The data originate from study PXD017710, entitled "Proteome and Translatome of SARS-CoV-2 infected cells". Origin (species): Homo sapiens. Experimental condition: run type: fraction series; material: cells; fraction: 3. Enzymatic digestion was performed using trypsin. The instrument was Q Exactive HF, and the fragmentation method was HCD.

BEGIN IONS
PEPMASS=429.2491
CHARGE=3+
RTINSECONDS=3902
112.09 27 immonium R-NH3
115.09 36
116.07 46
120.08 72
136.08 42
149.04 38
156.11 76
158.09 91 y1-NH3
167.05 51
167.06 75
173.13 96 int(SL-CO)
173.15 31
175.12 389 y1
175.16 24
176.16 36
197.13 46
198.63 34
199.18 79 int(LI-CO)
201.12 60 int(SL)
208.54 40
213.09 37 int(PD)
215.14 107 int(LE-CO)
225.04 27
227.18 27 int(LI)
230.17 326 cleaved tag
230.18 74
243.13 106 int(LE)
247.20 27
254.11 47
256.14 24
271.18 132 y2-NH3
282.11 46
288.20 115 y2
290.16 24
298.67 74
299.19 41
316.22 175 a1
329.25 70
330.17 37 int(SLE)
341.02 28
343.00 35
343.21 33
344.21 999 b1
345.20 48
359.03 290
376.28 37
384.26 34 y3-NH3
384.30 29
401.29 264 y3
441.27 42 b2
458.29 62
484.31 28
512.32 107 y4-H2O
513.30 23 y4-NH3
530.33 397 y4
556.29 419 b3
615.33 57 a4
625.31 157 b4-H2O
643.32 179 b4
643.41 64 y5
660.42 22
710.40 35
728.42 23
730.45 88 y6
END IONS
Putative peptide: [TMT6plex]-NPDSLELIR (near certain, 99%)
Calculated monoisotopic mass: 1284.7241 Da | Precursor error: +1.1 ppm | Stretches of unproven order: none